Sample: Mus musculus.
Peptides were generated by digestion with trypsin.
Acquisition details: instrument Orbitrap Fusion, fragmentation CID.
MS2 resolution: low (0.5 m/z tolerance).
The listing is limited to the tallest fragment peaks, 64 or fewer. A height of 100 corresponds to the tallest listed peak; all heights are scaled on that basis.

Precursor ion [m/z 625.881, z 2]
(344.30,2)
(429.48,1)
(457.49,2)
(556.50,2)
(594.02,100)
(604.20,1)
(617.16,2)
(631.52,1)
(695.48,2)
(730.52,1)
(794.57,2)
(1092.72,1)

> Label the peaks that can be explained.
794.57 -> y5, 344.30 -> b1, 457.49 -> b2, 556.50 -> b3, 429.48 -> a2

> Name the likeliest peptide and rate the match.
[TMT6plex]-NIVTAM[Oxidation]K[TMT6plex]
Probability: 0.98
Runners-up: n/a

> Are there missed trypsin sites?
There are none.